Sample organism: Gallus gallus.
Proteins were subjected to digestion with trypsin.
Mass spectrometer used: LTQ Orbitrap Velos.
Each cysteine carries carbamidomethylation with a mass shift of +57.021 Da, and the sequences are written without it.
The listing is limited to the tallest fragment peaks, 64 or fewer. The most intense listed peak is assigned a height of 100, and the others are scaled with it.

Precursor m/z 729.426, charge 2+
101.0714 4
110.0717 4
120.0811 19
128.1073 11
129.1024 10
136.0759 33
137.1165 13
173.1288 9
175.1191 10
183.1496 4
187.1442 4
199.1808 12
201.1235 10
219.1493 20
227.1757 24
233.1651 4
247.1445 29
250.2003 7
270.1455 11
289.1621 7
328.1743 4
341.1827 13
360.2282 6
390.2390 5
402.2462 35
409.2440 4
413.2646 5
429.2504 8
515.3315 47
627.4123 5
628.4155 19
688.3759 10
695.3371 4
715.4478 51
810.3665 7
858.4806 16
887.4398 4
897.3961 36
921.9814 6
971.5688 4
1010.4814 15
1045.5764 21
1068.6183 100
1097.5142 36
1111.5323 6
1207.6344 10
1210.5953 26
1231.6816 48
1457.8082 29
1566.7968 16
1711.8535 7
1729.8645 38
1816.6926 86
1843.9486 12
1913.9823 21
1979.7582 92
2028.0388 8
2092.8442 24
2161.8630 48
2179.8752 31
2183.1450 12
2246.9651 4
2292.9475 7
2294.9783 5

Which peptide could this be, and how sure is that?
1) LLYPLGLGQTNLR (confidence 98%)

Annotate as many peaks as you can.
Q immonium at 101.0714; Y immonium at 136.0759; y1 at 175.1191; a2 at 199.1808; b2 at 227.1757; b3 at 390.2390; y3 at 402.2462; y6 at 688.3759; y8 at 858.4806; y9 at 971.5688; y10 at 1068.6183; y11 at 1231.6816

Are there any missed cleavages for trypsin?
No, none.

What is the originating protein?
Nucleoporin NUP188 (NUP188, A0A8V1A9R3), residues 499 to 511 (shared; other genes: 1).

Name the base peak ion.
Identity of m/z 1068.6183: y10 - the last 10 residues (PLGLGQTNLR), charge 1+.

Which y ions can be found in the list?
y1, y3, y6, y8, y9, y10 and y11.